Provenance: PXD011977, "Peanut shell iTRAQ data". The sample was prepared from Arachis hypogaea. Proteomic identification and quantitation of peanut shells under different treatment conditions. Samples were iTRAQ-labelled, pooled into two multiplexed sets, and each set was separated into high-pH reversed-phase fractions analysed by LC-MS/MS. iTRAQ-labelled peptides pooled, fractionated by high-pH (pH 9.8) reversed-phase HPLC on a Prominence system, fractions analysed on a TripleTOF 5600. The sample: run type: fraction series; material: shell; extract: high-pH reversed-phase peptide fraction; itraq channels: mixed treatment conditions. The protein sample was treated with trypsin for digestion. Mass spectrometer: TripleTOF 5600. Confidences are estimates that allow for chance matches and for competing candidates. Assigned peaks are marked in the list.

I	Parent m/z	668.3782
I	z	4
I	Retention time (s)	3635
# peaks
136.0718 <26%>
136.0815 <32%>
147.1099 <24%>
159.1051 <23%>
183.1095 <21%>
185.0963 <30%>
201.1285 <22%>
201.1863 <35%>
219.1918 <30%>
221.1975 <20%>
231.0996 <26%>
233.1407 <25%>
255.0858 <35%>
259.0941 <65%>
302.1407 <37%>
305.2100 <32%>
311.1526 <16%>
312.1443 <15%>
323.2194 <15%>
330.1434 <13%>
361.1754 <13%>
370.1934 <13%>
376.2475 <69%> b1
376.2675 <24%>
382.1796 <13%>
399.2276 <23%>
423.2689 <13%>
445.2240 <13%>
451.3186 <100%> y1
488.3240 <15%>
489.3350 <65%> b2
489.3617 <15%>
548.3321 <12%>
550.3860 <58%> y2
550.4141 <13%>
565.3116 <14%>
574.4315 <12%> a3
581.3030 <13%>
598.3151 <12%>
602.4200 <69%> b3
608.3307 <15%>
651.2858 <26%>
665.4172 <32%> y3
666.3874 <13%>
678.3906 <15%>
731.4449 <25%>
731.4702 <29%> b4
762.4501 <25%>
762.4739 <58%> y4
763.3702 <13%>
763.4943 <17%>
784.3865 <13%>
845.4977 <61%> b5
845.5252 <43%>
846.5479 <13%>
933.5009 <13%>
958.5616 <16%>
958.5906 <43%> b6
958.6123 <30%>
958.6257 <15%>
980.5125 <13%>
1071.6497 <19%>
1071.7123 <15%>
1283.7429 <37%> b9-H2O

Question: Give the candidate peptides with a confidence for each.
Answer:
1. (+304.21)-ALLENILTEAMYEIPDVK(+304.21)	very high

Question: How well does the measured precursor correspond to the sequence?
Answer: The calculated m/z comes out at 668.3776, for an error of +1.0 ppm.

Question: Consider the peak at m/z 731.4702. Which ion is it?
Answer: The ion observed at m/z 731.4702 is b4. It represents the first 4 residues (ALLE), charge 1+.